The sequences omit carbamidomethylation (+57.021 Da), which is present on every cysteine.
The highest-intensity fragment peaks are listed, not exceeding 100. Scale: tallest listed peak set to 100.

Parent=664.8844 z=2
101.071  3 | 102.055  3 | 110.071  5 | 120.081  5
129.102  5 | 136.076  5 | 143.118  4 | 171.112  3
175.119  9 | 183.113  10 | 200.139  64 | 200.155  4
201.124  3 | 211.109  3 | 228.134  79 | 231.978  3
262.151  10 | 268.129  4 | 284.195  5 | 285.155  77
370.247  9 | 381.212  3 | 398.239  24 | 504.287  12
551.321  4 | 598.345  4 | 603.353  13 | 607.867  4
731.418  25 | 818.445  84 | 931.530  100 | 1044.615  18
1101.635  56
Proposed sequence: NLGIISQVK[+114.0429]SR, 99%
Error: -2.2 ppm
Share of listed intensity explained: 95%
Bonds covered: 10 of 10
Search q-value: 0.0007
Measured neutral mass: 1327.754 Da
Termini: one end was not made by the enzyme
Order not shown by the fragments: none
Assignments:
m/z 101.071: imm(Q)
m/z 143.118: int. LG-CO
m/z 171.112: int. LG
m/z 175.119: y1+
m/z 183.113: int. IS-H2O
m/z 200.139: a2+
m/z 201.124: int. IS
m/z 211.109: b2-NH3+
m/z 228.134: b2+
m/z 262.151: y2+
m/z 268.129: b3-NH3+
m/z 284.195: int. LGI
m/z 285.155: b3+
m/z 370.247: a4+
m/z 381.212: b4-NH3+
m/z 398.239: b4+
m/z 504.287: y3+
m/z 551.321: y9++
m/z 603.353: y4+
m/z 607.867: y10++
m/z 731.418: y5+
m/z 818.445: y6+
m/z 931.530: y7+
m/z 1044.615: y8+
m/z 1101.635: y9+

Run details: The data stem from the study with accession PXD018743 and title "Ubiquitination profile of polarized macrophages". The sample originates from Mus musculus. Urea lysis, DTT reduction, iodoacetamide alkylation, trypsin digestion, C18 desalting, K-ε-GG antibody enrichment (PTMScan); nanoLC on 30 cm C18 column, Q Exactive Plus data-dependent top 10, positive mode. Sample details: material: macrophages; treatment: interleukin-4; extract: K-ε-GG ubiquitin remnant peptide enrichment. Digestion of the proteins employed trypsin. The fragmentation method was HCD.